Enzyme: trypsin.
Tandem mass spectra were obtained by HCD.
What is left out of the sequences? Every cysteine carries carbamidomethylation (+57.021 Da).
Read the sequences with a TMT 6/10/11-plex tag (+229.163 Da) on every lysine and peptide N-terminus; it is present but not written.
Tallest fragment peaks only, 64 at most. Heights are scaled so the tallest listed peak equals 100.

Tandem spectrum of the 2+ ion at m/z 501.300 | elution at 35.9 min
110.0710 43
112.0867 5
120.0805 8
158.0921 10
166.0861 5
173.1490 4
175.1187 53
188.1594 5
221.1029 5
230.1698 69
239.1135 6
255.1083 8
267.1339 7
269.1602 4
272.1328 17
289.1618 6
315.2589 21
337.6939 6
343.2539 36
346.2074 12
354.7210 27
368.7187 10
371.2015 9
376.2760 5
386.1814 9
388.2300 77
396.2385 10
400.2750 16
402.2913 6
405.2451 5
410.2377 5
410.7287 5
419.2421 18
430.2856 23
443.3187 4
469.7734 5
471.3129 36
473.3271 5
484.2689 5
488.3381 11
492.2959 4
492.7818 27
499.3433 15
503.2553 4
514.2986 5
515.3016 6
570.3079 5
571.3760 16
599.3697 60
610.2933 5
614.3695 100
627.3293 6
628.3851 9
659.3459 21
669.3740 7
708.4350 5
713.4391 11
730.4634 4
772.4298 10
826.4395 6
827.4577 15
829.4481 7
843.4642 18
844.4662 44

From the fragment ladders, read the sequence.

In neutral form, the 2+ precursor at m/z 501.300 has a mass of 1000.585 Da.

From a start of water plus a proton (19.018), the y ions read from the C-terminal end:
y1 175.1187: +156.1009 = R
y2 289.1618: +114.0431 = N
y3 388.2300: +99.0682 = V
y4 503.2553: +115.0253 = D
y ion 659.3459: +156.0906 = possibly R, or G + V
Intact peptide (MH+) less the final y ion: 342.25 = L/I with the terminal +229.16

b ladder from the N-terminus, baseline proton = 1.007:
b1 343.2539: +342.2466 = L/I with the terminal +229.16
b2 400.2750: +57.0211 = G
b3 499.3433: +99.0683 = V
b4 614.3695: +115.0262 = D
b5 713.4391: +99.0696 = V
From the last b ion to the whole peptide (MH+ - H2O): 270.14 = possibly N + R

LGVDVNR matches; calculated mass 1000.587 Da. These steps cannot tell L from I.

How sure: confident
Marked peaks:
  112.0867 immonium R-NH3
  158.0921 y1-NH3
  175.1187 y1
  230.1698 whole tag
  272.1328 y2-NH3
  289.1618 y2
  315.2589 a1
  343.2539 b1
  371.2015 y3-NH3
  388.2300 y3
  400.2750 b2
  492.2959 prec-H2O(2+)
  492.7818 prec-NH3(2+)
  499.3433 b3
  503.2553 y4
  614.3695 b4
  659.3459 y6
  713.4391 b5